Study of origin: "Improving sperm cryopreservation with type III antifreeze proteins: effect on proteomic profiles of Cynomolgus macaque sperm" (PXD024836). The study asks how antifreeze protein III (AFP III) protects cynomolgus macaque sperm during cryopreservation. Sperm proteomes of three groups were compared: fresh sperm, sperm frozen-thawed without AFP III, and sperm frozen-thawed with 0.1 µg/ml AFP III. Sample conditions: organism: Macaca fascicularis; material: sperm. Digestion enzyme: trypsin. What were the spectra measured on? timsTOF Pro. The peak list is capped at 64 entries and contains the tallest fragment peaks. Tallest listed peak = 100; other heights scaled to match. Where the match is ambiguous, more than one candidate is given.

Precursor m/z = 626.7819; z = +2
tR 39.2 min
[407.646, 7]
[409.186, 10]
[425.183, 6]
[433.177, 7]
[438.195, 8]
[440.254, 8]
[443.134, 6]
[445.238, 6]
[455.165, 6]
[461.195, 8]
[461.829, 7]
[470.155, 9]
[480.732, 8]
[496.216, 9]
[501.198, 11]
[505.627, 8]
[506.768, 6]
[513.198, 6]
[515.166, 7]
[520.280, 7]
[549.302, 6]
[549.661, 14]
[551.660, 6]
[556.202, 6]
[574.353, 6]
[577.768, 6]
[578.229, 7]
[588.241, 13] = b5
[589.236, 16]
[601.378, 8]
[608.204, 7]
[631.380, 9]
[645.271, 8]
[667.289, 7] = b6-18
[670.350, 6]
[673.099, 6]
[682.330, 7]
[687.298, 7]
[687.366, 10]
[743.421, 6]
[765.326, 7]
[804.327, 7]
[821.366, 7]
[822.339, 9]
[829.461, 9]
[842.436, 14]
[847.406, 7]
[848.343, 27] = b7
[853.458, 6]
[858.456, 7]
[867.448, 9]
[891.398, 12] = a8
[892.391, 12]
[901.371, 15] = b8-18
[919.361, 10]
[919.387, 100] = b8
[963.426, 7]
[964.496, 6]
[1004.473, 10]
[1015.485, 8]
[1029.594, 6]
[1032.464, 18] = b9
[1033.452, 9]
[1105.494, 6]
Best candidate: TFHDSPYALAM
Conf.: 0.45